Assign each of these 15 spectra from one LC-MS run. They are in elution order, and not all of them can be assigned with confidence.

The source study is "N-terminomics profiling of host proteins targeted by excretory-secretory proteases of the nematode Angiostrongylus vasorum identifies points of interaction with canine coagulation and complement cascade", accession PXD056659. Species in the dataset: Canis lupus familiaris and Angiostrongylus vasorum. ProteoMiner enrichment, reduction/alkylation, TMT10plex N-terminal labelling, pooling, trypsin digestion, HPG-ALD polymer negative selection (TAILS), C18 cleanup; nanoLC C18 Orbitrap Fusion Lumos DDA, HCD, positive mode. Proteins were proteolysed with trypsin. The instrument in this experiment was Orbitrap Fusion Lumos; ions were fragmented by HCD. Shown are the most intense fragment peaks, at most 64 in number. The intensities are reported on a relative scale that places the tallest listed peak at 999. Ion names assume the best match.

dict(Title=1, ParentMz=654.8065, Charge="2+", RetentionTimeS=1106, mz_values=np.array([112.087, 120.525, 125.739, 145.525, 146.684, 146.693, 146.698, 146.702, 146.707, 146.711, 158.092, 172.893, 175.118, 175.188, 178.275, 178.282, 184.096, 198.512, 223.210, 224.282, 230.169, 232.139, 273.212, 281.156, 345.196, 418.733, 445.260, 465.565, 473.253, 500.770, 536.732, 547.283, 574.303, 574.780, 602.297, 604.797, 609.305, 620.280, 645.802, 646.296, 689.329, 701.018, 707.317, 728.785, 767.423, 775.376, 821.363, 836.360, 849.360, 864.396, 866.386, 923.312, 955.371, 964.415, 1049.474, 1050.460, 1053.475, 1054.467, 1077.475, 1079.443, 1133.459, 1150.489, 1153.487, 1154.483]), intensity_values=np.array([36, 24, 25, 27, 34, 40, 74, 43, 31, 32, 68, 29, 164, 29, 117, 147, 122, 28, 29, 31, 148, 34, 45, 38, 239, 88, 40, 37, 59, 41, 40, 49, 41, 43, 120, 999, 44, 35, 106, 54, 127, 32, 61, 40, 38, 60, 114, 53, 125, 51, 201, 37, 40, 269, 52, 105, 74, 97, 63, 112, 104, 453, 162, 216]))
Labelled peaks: {"y1": 175.118, "y2": 232.139, "y4": 620.280, "y5": 707.317, "y6": 836.360, "y7": 964.415, "b1": 345.196, "b2": 473.253, "b3": 602.297, "b4": 689.329, "b5": 849.360, "b6": 1077.475, "y1-NH3": 158.092, "a2": 445.260, "a3": 574.303, "a5": 821.363, "a6": 1049.474, "precursor-H2O++": 645.802, "precursor-NH3++": 646.296, "immonium R-NH3": 112.087, "cleaved tag": 230.169}
Peptide: [+229.1629]-DQESC[+57.0215]K[+100.0160]GR
ID confidence: fairly confident

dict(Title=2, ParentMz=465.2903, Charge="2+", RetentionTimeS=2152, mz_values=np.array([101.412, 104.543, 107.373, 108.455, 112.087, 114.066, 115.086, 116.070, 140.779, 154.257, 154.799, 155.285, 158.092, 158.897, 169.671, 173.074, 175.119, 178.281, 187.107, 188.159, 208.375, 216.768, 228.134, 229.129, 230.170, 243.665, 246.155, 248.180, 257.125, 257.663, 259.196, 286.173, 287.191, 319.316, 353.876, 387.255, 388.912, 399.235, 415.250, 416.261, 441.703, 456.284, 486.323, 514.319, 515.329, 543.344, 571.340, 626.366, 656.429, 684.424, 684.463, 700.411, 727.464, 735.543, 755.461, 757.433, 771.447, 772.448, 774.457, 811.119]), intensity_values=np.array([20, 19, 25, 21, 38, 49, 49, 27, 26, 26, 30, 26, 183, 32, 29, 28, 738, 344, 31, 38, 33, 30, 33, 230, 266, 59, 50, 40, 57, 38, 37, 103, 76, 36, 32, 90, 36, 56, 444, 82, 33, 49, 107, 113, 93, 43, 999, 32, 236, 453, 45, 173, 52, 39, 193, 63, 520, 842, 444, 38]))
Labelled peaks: {"y1": 175.119, "y2": 246.155, "y4": 416.261, "y5": 515.329, "b1": 287.191, "b2": 415.250, "b3": 514.319, "b4": 571.340, "b5": 684.424, "b6": 755.461, "y1-NH3": 158.092, "y2-NH3": 229.129, "y4-NH3": 399.235, "y6-NH3": 626.366, "a1": 259.196, "a2": 387.255, "a3": 486.323, "a4": 543.344, "a5": 656.429, "a6": 727.464, "precursor-H2O++": 456.284, "int. QV": 228.134, "immonium R-NH3": 112.087, "cleaved tag": 230.170}
Peptide: [+229.1629]-GQVGLAR
ID confidence: confident

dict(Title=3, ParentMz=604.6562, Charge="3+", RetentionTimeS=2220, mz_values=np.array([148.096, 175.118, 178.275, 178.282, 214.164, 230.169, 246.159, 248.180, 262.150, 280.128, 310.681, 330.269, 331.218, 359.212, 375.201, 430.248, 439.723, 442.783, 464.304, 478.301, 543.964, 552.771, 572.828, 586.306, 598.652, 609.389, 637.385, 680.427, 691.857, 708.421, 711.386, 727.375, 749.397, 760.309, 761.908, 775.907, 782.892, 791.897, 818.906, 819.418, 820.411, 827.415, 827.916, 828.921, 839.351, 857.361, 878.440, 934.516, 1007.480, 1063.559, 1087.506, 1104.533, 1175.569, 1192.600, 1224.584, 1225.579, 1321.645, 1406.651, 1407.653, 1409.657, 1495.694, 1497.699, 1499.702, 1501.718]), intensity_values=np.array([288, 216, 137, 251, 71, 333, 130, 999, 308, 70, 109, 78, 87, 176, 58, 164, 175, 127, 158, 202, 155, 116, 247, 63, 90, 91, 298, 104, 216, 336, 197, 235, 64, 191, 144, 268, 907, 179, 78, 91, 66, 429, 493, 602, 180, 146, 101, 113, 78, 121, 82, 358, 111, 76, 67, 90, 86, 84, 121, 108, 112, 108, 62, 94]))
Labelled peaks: {"y1": 175.118, "y2": 262.150, "y6": 760.309, "y7": 857.361, "y10++": 691.857, "y11++": 727.375, "b1": 359.212, "b2": 430.248, "b4++": 442.783, "b5++": 478.301, "b9++": 711.386, "b10++": 775.907, "b11++": 819.418, "y7-H2O": 839.351, "a1": 331.218, "precursor-H2O+++": 598.652, "cleaved tag": 230.169}
Peptide: [+229.1629]-EAPK[+229.1629]APEEE[-18.0106]ESR
ID confidence: doubtful
Other possibilities: [+229.1629]-EAPK[+229.1629]APE[-18.0106]EEESR (doubtful); [+229.1629]-EAPK[+229.1629]APEE[-18.0106]EESR (doubtful); [+229.1629]-EAPK[+229.1629]APEEEE[-18.0106]SR (doubtful)

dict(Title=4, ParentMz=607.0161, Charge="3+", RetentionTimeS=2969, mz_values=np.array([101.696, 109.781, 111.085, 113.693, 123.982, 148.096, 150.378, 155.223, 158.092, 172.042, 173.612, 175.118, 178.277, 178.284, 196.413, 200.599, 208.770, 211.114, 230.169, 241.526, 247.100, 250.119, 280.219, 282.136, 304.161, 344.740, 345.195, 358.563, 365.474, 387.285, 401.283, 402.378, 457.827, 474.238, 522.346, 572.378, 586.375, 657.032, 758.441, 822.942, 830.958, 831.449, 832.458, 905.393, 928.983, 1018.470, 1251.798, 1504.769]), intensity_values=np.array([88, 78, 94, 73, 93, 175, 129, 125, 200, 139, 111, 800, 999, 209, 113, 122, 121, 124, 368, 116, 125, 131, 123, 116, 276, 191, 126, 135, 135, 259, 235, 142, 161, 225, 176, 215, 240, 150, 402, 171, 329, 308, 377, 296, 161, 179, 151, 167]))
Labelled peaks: {"y1": 175.118, "y2": 304.161, "y7": 905.393, "y8": 1018.470, "b2++": 344.740, "b3++": 401.283, "b4++": 457.827, "b5++": 522.346, "b6++": 586.375, "b9++": 758.441, "y1-NH3": 158.092, "cleaved tag": 230.169}
Peptide: [+229.1629]-K[+229.1629]TLIEQTNEER
ID confidence: confident

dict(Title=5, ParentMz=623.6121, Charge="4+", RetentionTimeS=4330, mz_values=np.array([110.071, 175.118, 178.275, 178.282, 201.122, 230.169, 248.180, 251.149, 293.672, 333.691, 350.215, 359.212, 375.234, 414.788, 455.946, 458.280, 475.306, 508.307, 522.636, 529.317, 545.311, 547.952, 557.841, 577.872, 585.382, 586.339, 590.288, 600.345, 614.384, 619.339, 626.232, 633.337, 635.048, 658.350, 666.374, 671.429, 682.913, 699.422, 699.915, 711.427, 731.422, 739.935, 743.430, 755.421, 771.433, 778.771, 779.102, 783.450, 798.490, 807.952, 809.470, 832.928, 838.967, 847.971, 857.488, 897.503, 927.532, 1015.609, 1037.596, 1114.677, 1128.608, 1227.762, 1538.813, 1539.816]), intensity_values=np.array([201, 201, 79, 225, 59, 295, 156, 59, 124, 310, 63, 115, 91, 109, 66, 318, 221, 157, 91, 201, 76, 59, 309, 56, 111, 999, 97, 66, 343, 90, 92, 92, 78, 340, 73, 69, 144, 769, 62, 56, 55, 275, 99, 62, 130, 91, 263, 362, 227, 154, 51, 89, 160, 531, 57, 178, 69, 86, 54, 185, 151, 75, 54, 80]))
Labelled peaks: {"y1": 175.118, "y3": 375.234, "y12++": 699.915, "b1": 359.212, "b2": 458.280, "b3": 586.339, "b4": 699.422, "b5": 798.490, "b6": 927.532, "a4": 671.429, "cleaved tag": 230.169}
Peptide: [+229.1629]-EVQLVEYGGELVK[+229.1629]PGGSLR selected as M+3
ID confidence: confident

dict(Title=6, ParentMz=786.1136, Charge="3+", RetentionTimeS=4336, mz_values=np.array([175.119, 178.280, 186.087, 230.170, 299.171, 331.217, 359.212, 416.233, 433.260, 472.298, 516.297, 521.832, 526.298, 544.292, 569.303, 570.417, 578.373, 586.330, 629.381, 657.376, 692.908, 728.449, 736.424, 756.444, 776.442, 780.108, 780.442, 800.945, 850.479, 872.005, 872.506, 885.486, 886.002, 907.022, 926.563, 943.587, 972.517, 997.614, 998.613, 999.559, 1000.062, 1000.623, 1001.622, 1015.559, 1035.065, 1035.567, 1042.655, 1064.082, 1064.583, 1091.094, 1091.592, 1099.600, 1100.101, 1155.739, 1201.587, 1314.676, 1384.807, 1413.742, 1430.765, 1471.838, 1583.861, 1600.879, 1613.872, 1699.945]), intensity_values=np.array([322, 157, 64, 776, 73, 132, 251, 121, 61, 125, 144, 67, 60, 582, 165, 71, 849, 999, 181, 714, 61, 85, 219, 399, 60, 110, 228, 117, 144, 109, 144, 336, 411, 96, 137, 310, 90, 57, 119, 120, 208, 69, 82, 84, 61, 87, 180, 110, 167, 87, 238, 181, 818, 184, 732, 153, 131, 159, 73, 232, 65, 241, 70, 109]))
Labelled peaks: {"y1": 175.119, "y7": 943.587, "y7++": 472.298, "y8": 1042.655, "y8++": 521.832, "y9": 1155.739, "y9++": 578.373, "y12": 1384.807, "y12++": 692.908, "y13": 1471.838, "y13++": 736.424, "y14": 1600.879, "y14++": 800.945, "y18++": 999.559, "b1": 359.212, "b5": 756.444, "b6": 885.486, "b7": 972.517, "b10": 1201.587, "b11": 1314.676, "b12": 1413.742, "b13++": 886.002, "b17++": 1035.065, "y7-NH3": 926.563, "y14-NH3": 1583.861, "a1": 331.217, "a5": 728.449, "precursor-H2O+++": 780.108, "precursor-NH3+++": 780.442, "int. QLG": 299.171, "int. LVK[+229.1629]": 570.417, "cleaved tag": 230.170, "y18++ isotope": 1000.062, "b17++ isotope": 1035.567}
Peptide: [+229.1629]-EVQLGESGGDLVK[+229.1629]PGGSLR
ID confidence: leaning

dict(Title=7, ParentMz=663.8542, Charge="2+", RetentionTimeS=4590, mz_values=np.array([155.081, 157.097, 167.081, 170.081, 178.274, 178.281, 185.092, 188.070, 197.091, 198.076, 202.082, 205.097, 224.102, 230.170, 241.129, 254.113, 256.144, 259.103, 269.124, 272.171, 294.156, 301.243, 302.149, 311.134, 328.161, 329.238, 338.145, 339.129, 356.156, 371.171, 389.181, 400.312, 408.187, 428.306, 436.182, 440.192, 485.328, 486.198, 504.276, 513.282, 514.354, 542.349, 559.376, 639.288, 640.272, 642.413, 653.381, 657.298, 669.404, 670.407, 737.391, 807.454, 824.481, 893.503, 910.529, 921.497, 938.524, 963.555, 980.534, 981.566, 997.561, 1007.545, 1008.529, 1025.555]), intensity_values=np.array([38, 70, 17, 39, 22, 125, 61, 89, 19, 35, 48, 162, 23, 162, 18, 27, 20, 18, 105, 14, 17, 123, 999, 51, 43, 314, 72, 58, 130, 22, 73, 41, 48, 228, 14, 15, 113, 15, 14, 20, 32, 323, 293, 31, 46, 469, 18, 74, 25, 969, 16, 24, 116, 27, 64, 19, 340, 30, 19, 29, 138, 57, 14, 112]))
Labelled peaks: {"y1": 205.097, "y2": 302.149, "y3": 389.181, "y6": 657.298, "b1": 329.238, "b2": 428.306, "b3": 485.328, "b4": 542.349, "b5": 670.407, "b7": 824.481, "b8": 938.524, "b9": 1025.555, "y3-H2O": 371.171, "y4-NH3": 486.198, "y6-H2O": 639.288, "y6-NH3": 640.272, "b5-NH3": 653.381, "b7-NH3": 807.454, "b8-NH3": 921.497, "b9-H2O": 1007.545, "b9-NH3": 1008.529, "a1": 301.243, "a2": 400.312, "a4": 514.354, "a5": 642.413, "a8": 910.529, "a9": 997.561, "int. PG": 155.081, "int. VG": 157.097, "int. SP-H2O": 167.081, "int. SP": 185.092, "int. NS": 202.082, "int. GNS": 259.103, "int. PGN": 269.124, "int. PGNS": 356.156, "cleaved tag": 230.170}
Peptide: [+229.1629]-VVGGQPGNSPW
ID confidence: confident

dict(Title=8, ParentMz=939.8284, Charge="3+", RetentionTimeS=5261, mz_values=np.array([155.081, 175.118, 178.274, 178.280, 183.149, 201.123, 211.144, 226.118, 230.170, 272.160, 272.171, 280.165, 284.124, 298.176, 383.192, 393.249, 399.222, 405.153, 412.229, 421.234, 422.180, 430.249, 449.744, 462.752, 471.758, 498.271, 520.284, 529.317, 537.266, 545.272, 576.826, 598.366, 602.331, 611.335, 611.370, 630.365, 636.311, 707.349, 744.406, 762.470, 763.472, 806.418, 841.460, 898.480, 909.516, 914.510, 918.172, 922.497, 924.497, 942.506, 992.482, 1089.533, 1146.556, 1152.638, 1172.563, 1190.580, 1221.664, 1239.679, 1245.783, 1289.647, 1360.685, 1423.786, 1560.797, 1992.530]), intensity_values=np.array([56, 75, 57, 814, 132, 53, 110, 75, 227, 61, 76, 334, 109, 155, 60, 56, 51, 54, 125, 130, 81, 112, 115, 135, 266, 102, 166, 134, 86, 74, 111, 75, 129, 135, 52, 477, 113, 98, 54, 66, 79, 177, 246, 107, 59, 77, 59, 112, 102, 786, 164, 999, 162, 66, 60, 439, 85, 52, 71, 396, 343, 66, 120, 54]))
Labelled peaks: {"y1": 175.118, "y3": 422.180, "y5": 636.311, "y6": 707.349, "y7": 806.418, "y9": 992.482, "y10": 1089.533, "y10++": 545.272, "y11": 1190.580, "y12": 1289.647, "y13": 1360.685, "y15": 1560.797, "y3-NH3": 405.153, "y11-H2O": 1172.563, "int. SLA": 272.160, "int. PLS-H2O": 280.165, "int. PGE": 284.124, "int. PLS": 298.176, "int. PGEV": 383.192, "int. TPLS": 399.222, "cleaved tag": 230.170}
Peptide: [+229.1629]-GEAVMTQTPLSLAVTPGEVATISC[+57.0215]R
ID confidence: tentative

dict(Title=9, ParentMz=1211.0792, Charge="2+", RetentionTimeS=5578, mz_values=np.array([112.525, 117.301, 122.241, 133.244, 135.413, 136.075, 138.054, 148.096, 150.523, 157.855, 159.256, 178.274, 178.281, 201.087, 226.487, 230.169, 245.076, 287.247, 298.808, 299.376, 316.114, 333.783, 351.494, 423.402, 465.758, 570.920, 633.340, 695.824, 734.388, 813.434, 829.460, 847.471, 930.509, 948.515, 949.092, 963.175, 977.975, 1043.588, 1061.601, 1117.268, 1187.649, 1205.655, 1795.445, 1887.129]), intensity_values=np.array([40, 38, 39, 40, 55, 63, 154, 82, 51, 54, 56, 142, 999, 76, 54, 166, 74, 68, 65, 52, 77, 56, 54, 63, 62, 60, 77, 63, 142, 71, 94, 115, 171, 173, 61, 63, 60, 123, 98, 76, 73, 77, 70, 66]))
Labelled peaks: {"b5": 633.340, "b6": 734.388, "b7": 847.471, "b8": 948.515, "b9": 1061.601, "b11": 1205.655, "b7-H2O": 829.460, "b8-H2O": 930.509, "b9-H2O": 1043.588, "b11-H2O": 1187.649, "int. AED": 316.114, "immonium Y": 136.075, "cleaved tag": 230.169}
Peptide: [+229.1629]-SGSTATLTISGLQAEDEADYY
ID confidence: tentative
Other possibilities: [+229.1629]-SGSTATLTISGIQAEDEADYY (tentative)

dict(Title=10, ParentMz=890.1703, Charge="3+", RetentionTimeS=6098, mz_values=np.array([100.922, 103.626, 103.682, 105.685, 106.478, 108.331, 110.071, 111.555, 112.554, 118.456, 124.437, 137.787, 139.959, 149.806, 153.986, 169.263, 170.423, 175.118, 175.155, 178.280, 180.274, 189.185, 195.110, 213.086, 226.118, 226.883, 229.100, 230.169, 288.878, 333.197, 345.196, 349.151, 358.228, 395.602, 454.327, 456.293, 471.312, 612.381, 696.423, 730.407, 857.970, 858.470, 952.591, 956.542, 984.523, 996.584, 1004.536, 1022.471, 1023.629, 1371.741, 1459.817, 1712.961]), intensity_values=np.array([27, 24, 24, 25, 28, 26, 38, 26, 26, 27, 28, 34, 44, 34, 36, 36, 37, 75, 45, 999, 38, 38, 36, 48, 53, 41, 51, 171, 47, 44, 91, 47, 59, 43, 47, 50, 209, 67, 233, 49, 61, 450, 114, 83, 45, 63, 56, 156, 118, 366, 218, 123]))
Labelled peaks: {"y1": 175.118, "y4": 456.293, "y9": 952.591, "y10": 1023.629, "y14": 1459.817, "y14++": 730.407, "y17": 1712.961, "b1": 358.228, "b2": 471.312, "b4": 696.423, "b6": 956.542, "immonium H": 110.071, "cleaved tag": 230.169}
Peptide: [+229.1629]-QLPQPYPGVPMAHAAVNVLPLAR
ID confidence: fairly confident

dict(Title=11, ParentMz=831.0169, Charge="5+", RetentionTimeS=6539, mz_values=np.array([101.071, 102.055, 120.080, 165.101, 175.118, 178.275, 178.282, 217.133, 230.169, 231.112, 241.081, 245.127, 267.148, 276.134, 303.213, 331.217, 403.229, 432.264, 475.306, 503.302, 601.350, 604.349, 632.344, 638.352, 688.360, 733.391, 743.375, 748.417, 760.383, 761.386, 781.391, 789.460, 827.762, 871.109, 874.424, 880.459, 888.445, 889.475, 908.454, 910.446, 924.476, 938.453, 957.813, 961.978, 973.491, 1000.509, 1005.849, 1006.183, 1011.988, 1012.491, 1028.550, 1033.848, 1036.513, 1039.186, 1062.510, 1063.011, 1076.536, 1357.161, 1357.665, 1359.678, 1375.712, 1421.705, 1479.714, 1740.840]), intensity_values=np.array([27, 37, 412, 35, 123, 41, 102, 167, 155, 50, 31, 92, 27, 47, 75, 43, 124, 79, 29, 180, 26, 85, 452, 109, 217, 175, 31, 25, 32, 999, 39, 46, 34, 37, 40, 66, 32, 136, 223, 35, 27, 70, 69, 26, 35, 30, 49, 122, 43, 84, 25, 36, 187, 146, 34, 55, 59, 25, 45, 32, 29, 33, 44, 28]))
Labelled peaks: {"y1": 175.118, "y2": 403.229, "y6": 889.475, "y10": 1375.712, "y10++": 688.360, "y12++": 781.391, "y14++": 874.424, "y16++": 938.453, "y17++": 1011.988, "y18++": 1062.510, "y19+++": 827.762, "y22+++": 957.813, "y24+++": 1039.186, "b1": 331.217, "b2": 432.264, "b3": 503.302, "b4": 632.344, "b5": 761.386, "b6": 908.454, "b7": 1036.513, "y7-NH3": 1028.550, "b5-H2O": 743.375, "a3": 475.306, "a4": 604.349, "a5": 733.391, "a6": 880.459, "int. PF-CO": 217.133, "int. PF": 245.127, "int. FQ": 276.134, "int. NEK[+229.1629]": 601.350, "int. FNEK[+229.1629]": 748.417, "immonium Q": 101.071, "immonium E": 102.055, "immonium F": 120.080, "cleaved tag": 230.169, "y17++ isotope": 1012.491, "y18++ isotope": 1063.011}
Peptide: [+229.1629]-TTAEEFQPFFNEK[+229.1629]TFGAGEADC[+57.0215]GLRPLFEK[+100.0160]R
ID confidence: fairly confident

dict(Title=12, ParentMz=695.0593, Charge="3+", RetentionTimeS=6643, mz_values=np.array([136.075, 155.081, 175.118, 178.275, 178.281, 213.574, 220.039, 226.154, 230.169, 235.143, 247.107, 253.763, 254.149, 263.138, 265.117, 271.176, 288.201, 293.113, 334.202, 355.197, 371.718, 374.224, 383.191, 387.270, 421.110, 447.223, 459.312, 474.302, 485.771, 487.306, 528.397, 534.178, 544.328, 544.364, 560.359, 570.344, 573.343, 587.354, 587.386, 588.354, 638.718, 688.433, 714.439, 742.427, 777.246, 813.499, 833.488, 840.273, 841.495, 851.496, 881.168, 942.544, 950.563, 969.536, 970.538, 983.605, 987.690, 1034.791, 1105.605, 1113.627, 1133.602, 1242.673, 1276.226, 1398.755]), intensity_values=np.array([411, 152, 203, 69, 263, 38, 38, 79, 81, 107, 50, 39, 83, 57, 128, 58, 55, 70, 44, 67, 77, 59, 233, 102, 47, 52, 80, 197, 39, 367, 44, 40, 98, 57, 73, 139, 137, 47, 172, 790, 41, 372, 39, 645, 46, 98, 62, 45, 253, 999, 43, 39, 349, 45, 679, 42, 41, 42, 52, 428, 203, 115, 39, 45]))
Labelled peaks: {"y1": 175.118, "y2": 288.201, "y3": 387.270, "y4": 474.302, "y5": 587.386, "y6": 688.433, "y7": 851.496, "y8": 950.563, "y9": 1113.627, "y10": 1242.673, "y12": 1398.755, "b2": 374.224, "b3": 487.306, "b4": 588.354, "b6": 742.427, "b7": 841.495, "b8": 970.538, "b9": 1133.602, "y2-NH3": 271.176, "y7-H2O": 833.488, "b4-H2O": 570.344, "a3": 459.312, "a4": 560.359, "a7": 813.499, "a8": 942.544, "a9": 1105.605, "int. PG": 155.081, "int. YV-CO": 235.143, "int. YT-H2O": 247.107, "int. PGV": 254.149, "int. YV": 263.138, "int. YT": 265.117, "int. EY": 293.113, "int. TPGV": 355.197, "int. PGVE": 383.191, "immonium Y": 136.075, "cleaved tag": 230.169}
Peptide: [+229.1629]-SGLTPGVEYVYTISVLR
ID confidence: confident

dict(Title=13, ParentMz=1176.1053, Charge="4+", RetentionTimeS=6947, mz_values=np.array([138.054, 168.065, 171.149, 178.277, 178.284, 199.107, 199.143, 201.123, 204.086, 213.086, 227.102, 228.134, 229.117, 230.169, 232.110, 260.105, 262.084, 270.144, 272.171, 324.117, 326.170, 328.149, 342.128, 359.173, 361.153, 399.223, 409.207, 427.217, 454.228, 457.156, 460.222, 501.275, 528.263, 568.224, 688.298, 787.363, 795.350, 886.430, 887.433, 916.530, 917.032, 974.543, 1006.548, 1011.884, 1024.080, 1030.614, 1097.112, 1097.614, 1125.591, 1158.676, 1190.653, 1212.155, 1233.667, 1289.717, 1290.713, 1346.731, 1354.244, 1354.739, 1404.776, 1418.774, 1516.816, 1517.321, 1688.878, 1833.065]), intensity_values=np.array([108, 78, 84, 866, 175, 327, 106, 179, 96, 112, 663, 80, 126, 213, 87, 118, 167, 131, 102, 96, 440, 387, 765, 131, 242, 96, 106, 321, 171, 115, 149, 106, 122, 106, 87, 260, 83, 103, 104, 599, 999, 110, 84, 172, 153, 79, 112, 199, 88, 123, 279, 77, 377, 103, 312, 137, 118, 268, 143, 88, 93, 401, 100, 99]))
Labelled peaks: {"y2": 272.171, "y4": 501.275, "y7": 1030.614, "y8": 1158.676, "y9": 1289.717, "y12++": 916.530, "y15++": 1097.112, "y17++": 1233.667, "y19++": 1354.244, "y22++": 1516.816, "b2": 199.107, "b3": 328.149, "b4": 427.217, "b5": 528.263, "b6": 688.298, "b7": 787.363, "b8": 886.430, "b4-H2O": 409.207, "a4": 399.223, "int. DPE-H2O": 324.117, "int. PEV": 326.170, "int. DPE": 342.128, "int. C[+57.0215]VV": 359.173, "int. VTC[+57.0215]": 361.153, "int. PEVQ": 454.228, "int. DPED": 457.156, "int. VTC[+57.0215]V": 460.222, "int. PEDPE": 568.224, "cleaved tag": 230.169, "b8 isotope": 887.433, "y12++ isotope": 917.032, "y15++ isotope": 1097.614, "y19++ isotope": 1354.739}
Peptide: TPEVTC[+57.0215]VVVDLDPEDPEVQISWFVDGK[+229.1629]QMQTAK[+229.1629]TQPR
ID confidence: fairly confident

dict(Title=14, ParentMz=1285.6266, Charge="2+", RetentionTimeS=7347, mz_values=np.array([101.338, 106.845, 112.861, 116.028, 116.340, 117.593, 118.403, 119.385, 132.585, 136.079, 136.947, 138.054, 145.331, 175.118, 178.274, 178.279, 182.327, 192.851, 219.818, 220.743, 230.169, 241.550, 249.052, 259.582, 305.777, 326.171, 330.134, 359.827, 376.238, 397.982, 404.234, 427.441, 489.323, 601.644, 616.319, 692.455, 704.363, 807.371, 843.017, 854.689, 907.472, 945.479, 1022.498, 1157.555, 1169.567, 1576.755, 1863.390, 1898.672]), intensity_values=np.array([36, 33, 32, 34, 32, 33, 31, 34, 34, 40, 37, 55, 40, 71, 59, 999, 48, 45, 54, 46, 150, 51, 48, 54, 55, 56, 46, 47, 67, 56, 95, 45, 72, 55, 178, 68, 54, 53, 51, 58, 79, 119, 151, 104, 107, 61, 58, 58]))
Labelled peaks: {"y1": 175.118, "y5": 616.319, "y8": 945.479, "y10": 1157.555, "b2": 404.234, "b6": 907.472, "b7": 1022.498, "b8": 1169.567, "a2": 376.238, "a3": 489.323, "int. IPD": 326.171, "cleaved tag": 230.169}
Peptide: [+229.1629]-SSIFQDDFMIPDISEPGTWR
ID confidence: fairly confident

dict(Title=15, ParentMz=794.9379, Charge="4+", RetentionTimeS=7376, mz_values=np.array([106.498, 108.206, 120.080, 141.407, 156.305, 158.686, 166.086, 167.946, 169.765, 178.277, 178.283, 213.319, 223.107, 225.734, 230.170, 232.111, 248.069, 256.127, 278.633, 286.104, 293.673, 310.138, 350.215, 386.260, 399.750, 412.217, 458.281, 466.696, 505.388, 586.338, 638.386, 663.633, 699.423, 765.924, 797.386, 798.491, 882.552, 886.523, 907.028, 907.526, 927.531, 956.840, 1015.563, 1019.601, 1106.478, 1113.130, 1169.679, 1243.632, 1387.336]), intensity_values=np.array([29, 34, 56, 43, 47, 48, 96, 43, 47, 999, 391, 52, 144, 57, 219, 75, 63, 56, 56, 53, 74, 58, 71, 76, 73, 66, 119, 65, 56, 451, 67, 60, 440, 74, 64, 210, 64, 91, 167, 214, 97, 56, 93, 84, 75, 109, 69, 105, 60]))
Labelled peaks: -
Peptide: no peptide assigned